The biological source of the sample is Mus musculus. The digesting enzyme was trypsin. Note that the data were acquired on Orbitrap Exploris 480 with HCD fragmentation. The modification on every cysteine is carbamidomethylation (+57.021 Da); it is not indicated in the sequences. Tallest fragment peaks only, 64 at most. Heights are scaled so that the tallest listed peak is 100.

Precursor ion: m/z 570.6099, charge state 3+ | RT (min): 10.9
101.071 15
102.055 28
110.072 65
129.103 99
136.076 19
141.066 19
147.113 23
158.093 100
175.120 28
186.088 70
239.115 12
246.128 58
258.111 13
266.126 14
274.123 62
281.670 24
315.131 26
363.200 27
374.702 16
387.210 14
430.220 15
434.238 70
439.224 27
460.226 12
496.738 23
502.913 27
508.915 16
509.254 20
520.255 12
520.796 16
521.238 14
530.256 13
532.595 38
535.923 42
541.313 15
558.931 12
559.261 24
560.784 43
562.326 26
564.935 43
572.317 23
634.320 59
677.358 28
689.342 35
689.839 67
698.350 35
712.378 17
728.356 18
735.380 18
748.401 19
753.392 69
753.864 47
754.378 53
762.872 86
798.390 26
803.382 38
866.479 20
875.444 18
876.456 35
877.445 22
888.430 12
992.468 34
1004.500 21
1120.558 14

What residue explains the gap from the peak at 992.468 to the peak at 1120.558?
The spacing of 128.090 matches lysine (K), whose residue mass is 128.095.

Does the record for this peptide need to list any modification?
Yes. Modification entry: deamidation on Q8.

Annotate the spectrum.
101.071 [imm Q], 102.055 [imm E], 158.093 [a2], 175.120 [y1], 186.088 [b2], 258.111 [internal EQ], 281.670 [y5(2+)], 315.131 [b3], 363.200 [y3], 374.702 [y7(2+)], 430.220 [y8-H2O(2+)], 434.238 [y4], 439.224 [y8(2+)], 496.738 [y9(2+)], 508.915 [y13(3+)], 509.254 [y13(3+) iso1], 532.595 [y14(3+)], 560.784 [y10(2+)], 564.935 [precursor-NH3(3+)], 634.320 [y11(2+)], 677.358 [y6], 689.342 [y12-H2O(2+)], 689.839 [y12-NH3(2+)], 698.350 [y12(2+)], 748.401 [y7], 753.864 [y13-H2O(2+)], 762.872 [y13(2+)], 798.390 [y14(2+)], 877.445 [y8], 992.468 [y9], 1120.558 [y10]

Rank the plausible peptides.
NAEQFKDQ[Deamidated]ADKASTR (99%)